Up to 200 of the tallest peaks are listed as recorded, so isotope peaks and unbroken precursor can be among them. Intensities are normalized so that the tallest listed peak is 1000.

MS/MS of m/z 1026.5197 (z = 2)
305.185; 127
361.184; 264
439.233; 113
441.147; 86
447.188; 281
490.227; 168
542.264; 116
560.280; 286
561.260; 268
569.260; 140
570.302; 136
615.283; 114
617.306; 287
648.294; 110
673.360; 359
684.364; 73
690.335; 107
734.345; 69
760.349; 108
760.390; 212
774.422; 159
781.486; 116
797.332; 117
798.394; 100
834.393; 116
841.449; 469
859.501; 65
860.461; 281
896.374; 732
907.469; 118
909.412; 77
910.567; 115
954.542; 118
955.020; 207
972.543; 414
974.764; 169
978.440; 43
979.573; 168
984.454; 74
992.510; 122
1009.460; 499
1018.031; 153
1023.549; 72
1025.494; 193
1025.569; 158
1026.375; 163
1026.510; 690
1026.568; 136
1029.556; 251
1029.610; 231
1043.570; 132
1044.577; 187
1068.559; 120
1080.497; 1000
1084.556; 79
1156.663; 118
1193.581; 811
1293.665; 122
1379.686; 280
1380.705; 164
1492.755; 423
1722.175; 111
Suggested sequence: M(ox)LADILSVLALTM(ox)SAEGER, probability 0.99
Molecular formula: C86H150N22O31S2
Calculated mass: 2051.0279 Da
Mass error: -1.5 ppm
Bonds covered: 12 of 18
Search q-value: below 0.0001
Neutral mass: 2051.025 Da
Stretches of unproven order: M1-D4, T12-M13, G17-R19
Fragment ions:
mz,ion
361.184,y3
447.188,b4
490.227,y4
542.264,b5-H2O
560.280,b5
561.260,y5
648.294,y6
673.360,b6
690.335,y13^2+
760.390,b7
841.449,b8-H2O
896.374,y8
954.542,b9-H2O
972.543,b9
1009.460,y9
1043.570,b10
1080.497,y10
1156.663,b11
1193.581,y11
1379.686,y13
1492.755,y14

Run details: Source species: Arabidopsis thaliana. The sample: extract: IgG bead affinity purification, in-gel tryptic digest. The proteins underwent trypsin digestion. Instrument used: maXis.